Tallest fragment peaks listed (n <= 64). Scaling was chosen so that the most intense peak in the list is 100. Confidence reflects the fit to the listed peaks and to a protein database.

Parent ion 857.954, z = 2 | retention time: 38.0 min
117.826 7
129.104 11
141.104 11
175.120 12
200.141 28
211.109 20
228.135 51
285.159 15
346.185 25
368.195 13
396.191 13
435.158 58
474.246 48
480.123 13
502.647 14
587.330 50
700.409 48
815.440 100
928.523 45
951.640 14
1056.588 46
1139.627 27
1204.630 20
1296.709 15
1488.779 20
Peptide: NIGAGVM(+15.99)QIDIIQGNR
Est. probability: 99%
Molecular formula: C71H123N23O24S
Monoisotopic mass: 1713.8832 Da
Explained intensity: 73%
Bond coverage: 10 of 15
Protein's organism: Homo sapiens
Precursor neutral mass: 1713.893 Da
Matched peaks:
  175.12 y_1
  200.14 a_2
  211.11 b_2-17
  228.14 b_2
  285.16 b_3
  346.19 y_3
  396.19 b_5-17
  474.25 y_4
  587.33 y_5
  700.41 y_6
  815.44 y_7
  928.52 y_8
  1056.59 y_9
  1139.63 y_10-64

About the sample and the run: The sample comes from Homo sapiens. Proteolytic enzyme: trypsin. Ion dissociation was performed by HCD.